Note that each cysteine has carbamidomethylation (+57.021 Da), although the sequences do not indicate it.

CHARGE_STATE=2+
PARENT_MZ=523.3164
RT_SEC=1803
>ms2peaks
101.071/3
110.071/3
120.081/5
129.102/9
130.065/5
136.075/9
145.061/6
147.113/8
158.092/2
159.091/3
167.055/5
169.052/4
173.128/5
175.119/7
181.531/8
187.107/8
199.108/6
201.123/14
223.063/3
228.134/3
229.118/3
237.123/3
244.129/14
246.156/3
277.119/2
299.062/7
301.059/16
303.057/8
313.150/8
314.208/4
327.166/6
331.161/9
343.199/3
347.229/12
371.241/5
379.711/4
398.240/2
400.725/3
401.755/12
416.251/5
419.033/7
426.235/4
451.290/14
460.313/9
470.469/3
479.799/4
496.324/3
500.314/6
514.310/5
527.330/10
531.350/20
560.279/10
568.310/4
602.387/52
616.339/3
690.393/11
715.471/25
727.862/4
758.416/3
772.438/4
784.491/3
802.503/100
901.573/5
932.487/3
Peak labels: 129.102 = y1-H2O | 145.061 = b2 | 147.113 = y1 | 173.128 = internal SL-CO | 187.107 = internal VS | 201.123 = internal SL | 244.129 = b3 | 313.150 = b4-H2O | 314.208 = internal LK[Lactyl] | 331.161 = b4 | 343.199 = internal SLAA | 347.229 = y2 | 401.755 = y7++ | 426.235 = b5-H2O | 451.290 = y8++ | 460.313 = y3 | 479.799 = y9++ | 514.310 = precursor-H2O++ | 531.350 = y4 | 568.310 = b7-H2O | 602.387 = y5 | 715.471 = y6 | 784.491 = y7-H2O | 802.503 = y7 | 901.573 = y8
Possible identities: {"SGVSLAALK[Lactyl]K": "favoured"}
Neutral mass: 1044.618 Da

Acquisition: The biological source of the sample is Homo sapiens. Sample details: strain: JVM2; material: nuclear protein extract; genotype: BioID2 only (control); treatment: doxycycline 0.1 ug/mL and biotin 50 uM; time: 24 h; extract: streptavidin pull-down of biotinylated proteins. Digestion of the proteins employed trypsin. For these measurements the instrument was Orbitrap Fusion Lumos and fragmentation was done by HCD.